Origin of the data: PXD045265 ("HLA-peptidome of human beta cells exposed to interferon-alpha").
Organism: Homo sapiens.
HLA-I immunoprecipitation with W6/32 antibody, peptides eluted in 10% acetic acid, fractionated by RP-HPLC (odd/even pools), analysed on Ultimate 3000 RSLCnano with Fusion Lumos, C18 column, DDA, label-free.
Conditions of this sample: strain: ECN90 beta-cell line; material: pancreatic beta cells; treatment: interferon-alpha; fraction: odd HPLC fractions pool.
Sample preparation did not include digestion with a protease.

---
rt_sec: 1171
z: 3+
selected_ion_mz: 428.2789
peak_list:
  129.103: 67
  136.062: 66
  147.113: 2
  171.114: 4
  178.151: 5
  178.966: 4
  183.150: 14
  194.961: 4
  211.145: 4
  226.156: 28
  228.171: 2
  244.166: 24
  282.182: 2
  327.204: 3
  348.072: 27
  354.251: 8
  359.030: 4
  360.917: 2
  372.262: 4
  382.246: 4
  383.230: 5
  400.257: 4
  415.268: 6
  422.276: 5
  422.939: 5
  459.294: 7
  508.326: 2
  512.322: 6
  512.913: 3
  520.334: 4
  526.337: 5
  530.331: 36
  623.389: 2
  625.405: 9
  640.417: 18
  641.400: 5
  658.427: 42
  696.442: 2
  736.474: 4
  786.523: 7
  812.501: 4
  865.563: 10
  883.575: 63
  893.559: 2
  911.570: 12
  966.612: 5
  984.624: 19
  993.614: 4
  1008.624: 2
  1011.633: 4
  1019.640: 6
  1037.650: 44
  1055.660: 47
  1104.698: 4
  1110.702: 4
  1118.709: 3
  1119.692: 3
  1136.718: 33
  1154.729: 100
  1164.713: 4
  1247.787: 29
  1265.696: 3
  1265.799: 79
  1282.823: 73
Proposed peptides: {"KVATPKKASKPK": "99%"}
Intensity explained: 72%
Cleavages seen: 11 of 11
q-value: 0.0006
Protein match: Histone H1.0 (H1-0, P07305)
Protein positions: 116-127
Taxon: Homo sapiens
Assigned peaks:
m/z 129.103: y1-18
m/z 147.113: y1
m/z 171.114: int(VA)
m/z 211.145: b2-17
m/z 226.156: y2-18
m/z 228.171: b2
m/z 244.166: y2
m/z 282.182: b3-17
m/z 327.204: int(TPK)
m/z 354.251: y3-18
m/z 372.262: y3
m/z 382.246: b4-18
m/z 383.230: b4-17
m/z 400.257: b4
m/z 415.268: int(KKAS)
m/z 422.276: precursor-18(3+)
m/z 459.294: y4
m/z 512.322: y5-18
m/z 520.334: b10(2+)
m/z 530.331: y5
m/z 625.405: b6
m/z 640.417: y6-18
m/z 641.400: y6-17
m/z 658.427: y6
m/z 736.474: b7-17
m/z 786.523: y7
m/z 865.563: y8-18
m/z 883.575: y8
m/z 893.559: b9-18
m/z 911.570: b9
m/z 966.612: y9-18
m/z 984.624: y9
m/z 1037.650: y10-18
m/z 1055.660: y10
m/z 1118.709: b11-18
m/z 1119.692: b11-17
m/z 1136.718: b11
m/z 1154.729: y11
m/z 1282.823: precursor